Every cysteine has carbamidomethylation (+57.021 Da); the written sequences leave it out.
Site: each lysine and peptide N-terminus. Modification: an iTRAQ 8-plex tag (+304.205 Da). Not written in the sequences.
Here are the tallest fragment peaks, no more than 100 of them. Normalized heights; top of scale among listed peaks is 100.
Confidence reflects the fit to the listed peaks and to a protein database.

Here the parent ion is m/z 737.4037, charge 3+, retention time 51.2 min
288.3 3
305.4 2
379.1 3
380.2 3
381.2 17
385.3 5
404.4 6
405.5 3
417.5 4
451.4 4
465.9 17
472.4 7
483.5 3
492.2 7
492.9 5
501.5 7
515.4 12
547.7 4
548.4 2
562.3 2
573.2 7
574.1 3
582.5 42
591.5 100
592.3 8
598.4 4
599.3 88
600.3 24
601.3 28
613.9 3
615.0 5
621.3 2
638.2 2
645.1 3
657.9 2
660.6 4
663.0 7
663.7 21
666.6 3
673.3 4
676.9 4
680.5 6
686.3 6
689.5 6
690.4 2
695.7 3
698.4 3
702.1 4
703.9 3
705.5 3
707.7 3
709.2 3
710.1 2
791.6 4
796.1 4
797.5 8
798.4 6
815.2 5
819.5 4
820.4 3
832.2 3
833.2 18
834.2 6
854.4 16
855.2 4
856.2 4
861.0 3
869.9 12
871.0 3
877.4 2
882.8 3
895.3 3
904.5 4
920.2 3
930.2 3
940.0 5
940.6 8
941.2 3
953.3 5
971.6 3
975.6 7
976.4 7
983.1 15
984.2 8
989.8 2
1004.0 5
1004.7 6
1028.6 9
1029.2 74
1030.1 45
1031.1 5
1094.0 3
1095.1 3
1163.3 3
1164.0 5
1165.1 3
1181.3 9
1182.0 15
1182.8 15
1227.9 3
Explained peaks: 686.3 y6+ | 983.1 y9+ +PAE | 1181.3 y11+ +PT | 591.5 y11++ | 833.2 b5+ | 930.2 b6+ +P | 1029.2 b7+ +V | 869.9 b14++ | 834.2 b5+ M+1 | 984.2 y9+ M+1 | 1030.1 b7+ M+1
Interpretation: VGEQDPVPTPAELTSPIR
Certainty: 99%
Other contenders: n/a
Modifications: only the fixed ones
Molecular formula: C90[13C]7H160N25[15N]O32
Calculated monoisotopic mass: 2209.1897 Da
Share of listed intensity explained: 32%
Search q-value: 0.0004
Residues whose order the peaks leave open: V1-D5, P8-T9, P10-E12, L13-T14, S15-R18

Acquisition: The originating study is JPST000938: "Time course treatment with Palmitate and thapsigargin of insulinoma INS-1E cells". Sample organism: Rattus rattus. Sample details: material: INS-1E insulinoma cells; strain: INS-1E. Enzyme: trypsin. Mass spectrometer LTQ Orbitrap Velos, fragmentation CID. Fragment tolerance: 0.5 m/z.